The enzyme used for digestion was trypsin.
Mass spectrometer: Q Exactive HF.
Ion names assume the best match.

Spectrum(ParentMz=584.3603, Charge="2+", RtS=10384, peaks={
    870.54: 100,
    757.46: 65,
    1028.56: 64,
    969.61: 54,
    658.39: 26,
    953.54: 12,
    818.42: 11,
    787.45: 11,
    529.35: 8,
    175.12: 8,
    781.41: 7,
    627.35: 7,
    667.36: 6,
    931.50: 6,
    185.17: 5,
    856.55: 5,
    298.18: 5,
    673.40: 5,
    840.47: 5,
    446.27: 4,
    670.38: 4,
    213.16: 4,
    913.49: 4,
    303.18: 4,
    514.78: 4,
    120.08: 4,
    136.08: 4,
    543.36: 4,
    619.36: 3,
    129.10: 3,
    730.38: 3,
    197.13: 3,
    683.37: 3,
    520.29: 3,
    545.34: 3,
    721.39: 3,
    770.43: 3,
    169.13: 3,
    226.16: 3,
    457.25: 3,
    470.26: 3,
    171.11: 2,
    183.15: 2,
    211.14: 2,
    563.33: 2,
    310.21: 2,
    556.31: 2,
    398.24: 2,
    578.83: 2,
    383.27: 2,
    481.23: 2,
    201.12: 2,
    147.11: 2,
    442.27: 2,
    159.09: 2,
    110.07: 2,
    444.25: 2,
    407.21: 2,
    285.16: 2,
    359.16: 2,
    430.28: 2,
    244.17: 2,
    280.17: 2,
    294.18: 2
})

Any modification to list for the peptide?
No, none.

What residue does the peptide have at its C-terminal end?
Arginine (R)

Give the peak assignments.
870.54 -> y(7) | 757.46 -> y(6) | 969.61 -> y(8) | 658.39 -> y(5) | 529.35 -> y(4) | 175.12 -> y(1) | 185.17 -> int(VL-CO) | 298.18 -> b(3) | 213.16 -> int(VL) | 197.13 -> int(PV) | 169.13 -> int(PV-CO) | 470.26 -> int(LVEQ) | 171.11 -> a(2) | 310.21 -> int(PVL) | 280.17 -> b(3)-H2O

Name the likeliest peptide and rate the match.
- TPVLVEQILR - high

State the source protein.
HECT-type E3 ubiquitin transferase (BN1205_050260, A0A0F7UT05, Toxoplasma gondii), residues 3613 to 3622; the same sequence is also encoded elsewhere (other genes: 1).

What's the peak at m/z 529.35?
m/z 529.35 corresponds to y(4), i.e. the last 4 residues (QILR), charge 1+.

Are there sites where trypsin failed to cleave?
Missed cleavages: none.